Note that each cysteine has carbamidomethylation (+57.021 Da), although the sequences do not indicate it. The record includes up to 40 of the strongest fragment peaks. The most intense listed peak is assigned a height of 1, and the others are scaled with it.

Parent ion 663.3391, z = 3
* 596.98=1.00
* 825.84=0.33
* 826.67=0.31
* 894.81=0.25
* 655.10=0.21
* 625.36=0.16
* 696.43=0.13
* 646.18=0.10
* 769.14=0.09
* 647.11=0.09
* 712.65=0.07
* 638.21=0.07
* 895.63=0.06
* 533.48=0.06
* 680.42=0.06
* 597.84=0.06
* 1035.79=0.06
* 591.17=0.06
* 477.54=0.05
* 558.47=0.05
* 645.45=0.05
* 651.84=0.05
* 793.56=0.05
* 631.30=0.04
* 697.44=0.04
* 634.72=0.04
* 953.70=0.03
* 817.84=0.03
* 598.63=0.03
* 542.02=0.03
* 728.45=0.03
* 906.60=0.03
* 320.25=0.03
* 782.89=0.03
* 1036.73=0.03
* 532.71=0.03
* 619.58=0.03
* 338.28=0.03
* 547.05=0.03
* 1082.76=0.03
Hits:
- SLHNLDILEKEYFNRP (0.99)
Modified residues: none; Chemical formula: C90H138N24O27; Monoisotopic mass: 1987.0163 Da; Mass error: -10.5 ppm; Share of listed intensity explained: 73%; Species: Bacillus subtilis; Order not fixed by the main ion series: S1-L2, K10-E11, F13-R15
What each peak is: 533.48 [y4], 696.43 [y5 +Y], 953.70 [y7 +KE], 477.54 [y7^2+], 1082.76 [y8 +E], 542.02 [y8^2+], 655.10 [y10^2+ +IL], 712.65 [y11^2+ +D], 769.14 [y12^2+ +L], 894.81 [y14^2+ +HN], 596.98 [y14^3+], 338.28 [b3 +SLH], 680.42 [b6 +NLD], 793.56 [b7 +I], 906.60 [b8 +L], 1035.79 [b9 +E], 728.45 [b12^2+ +KEY], 625.36 [b15^3+ +FNR], 646.18 [y10-H2O^2+], 320.25 [b3-H2O], 825.84 [y13^2+ or y6], 697.44 [y5 isotope], 1036.73 [b9 isotope]

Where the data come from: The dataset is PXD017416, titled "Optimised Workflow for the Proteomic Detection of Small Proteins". Organism(s): Bacillus subtilis subsp. subtilis str. 168. Sample details: strain: 168 trp+; material: cells (intracellular proteins); extract: Arg-C digest; method: LTQ Orbitrap Elite, CID. Precursor fragmentation: CID. Fragments were measured at unit resolution, so match them within 0.5 m/z.